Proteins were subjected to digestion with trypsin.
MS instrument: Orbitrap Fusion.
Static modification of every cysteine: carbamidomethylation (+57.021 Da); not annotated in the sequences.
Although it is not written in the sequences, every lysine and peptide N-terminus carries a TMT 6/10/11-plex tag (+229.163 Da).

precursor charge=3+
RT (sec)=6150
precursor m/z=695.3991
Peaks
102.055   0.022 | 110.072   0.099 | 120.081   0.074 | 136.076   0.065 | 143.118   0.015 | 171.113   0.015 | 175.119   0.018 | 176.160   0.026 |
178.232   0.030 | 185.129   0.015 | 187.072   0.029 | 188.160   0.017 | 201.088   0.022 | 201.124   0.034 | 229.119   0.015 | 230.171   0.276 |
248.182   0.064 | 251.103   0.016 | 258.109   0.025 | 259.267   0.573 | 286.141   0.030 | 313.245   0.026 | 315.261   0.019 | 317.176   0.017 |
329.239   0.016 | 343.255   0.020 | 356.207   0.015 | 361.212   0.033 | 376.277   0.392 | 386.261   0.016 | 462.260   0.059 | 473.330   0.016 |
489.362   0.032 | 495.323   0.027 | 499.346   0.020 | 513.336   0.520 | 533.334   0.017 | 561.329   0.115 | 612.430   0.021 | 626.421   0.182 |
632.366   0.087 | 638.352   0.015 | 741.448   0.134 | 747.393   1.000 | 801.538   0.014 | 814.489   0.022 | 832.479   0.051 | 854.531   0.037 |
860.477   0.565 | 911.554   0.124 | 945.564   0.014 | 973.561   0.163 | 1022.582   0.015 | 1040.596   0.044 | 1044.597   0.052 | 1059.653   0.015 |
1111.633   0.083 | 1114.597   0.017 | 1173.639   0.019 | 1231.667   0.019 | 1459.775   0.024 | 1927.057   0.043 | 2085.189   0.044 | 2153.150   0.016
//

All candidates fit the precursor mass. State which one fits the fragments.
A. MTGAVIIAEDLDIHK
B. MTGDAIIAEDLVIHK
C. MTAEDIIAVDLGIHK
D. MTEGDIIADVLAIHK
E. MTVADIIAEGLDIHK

E
Matched b and y ions per candidate: 7 for A, 5 for B, 7 for C, 5 for D and 17 for E.

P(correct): 0.99
Peak identities: 376.277 is y1; 513.336 is y2; 626.421 is y3; 741.448 is y4; 854.531 is y5; 911.554 is y6; 1040.596 is y7; 1111.633 is y8; 361.212 is b1; 462.260 is b2; 561.329 is b3; 632.366 is b4; 747.393 is b5; 860.477 is b6; 973.561 is b7; 1044.597 is b8; 1173.639 is b9; 495.323 is y2-H2O; 1022.582 is y7-H2O; 533.334 is a3; 832.479 is a6; 945.564 is a7; 143.118 is internal-VA-CO; 171.113 is internal-VA; 185.129 is internal-IA; 187.072 is internal-AD; 201.088 is internal-AE; 201.124 is internal-TV; 229.119 is internal-DI; 258.109 is internal-AEG; 286.141 is internal-VAD; 102.055 is imm. E; 110.072 is imm. H; 230.171 is cleaved tag